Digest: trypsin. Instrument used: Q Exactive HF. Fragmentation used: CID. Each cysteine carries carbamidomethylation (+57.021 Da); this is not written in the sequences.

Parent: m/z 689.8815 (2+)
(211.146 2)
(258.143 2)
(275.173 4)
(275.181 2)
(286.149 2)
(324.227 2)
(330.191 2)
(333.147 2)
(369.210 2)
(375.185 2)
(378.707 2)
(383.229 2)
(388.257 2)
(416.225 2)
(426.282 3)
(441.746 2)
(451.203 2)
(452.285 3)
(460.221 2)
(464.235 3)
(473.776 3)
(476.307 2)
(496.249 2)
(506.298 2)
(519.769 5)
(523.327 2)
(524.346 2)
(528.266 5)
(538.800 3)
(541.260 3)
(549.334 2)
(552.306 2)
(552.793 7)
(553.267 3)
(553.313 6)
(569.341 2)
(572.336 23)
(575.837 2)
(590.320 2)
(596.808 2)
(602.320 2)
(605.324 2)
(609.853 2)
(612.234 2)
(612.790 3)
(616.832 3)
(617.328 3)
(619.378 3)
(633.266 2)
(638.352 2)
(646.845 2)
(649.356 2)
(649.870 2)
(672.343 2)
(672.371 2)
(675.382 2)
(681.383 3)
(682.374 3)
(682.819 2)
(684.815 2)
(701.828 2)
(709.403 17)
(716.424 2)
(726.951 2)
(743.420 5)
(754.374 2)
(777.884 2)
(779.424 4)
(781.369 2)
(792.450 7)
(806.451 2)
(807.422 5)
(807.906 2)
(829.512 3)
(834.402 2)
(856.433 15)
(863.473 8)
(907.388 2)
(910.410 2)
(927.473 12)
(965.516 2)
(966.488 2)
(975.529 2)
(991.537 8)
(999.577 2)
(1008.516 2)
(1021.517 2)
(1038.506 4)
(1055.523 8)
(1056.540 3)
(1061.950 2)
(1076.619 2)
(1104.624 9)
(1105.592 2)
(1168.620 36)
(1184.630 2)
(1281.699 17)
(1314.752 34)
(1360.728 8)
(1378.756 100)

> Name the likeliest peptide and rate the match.
PLIQAM[+15.9949]HPSLAGK
Confidence in the match: very strong
Close rivals: -

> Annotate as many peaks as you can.
275.173	y3+ +AGK
388.257	y4+ +L
572.336	y6+ +PS
709.403	y7+ +H
856.433	y8+ +M[+15.9949]
927.473	y9+ +A
464.235	y9++
1055.523	y10+ +Q
528.266	y10++
1168.620	y11+ +I
1281.699	y12+ +L
211.146	b2+ +PL
324.227	b3+ +I
452.285	b4+ +Q
523.327	b5+ +A
807.422	b7+ +M[+15.9949]H
496.249	b9++ +PS
552.793	b10++ +L
616.832	b12++ +AG
258.143	y3-NH3+
863.473	y9-CH4SO+
991.537	y10-CH4SO+
1038.506	y10-NH3+
1104.624	y11-CH4SO+
506.298	b5-NH3+
743.420	b7-CH4SO+
779.424	a7+
1378.756	precursor+
460.221	internal IQAM[+15.9949]
617.328	b12++ 13C

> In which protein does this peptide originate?
Polyadenylate-binding protein 1 (Pabpc1, P29341), residues 568 to 580.

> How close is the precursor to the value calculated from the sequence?
The mass error is +3.3 ppm, as the calculated m/z is 689.8792.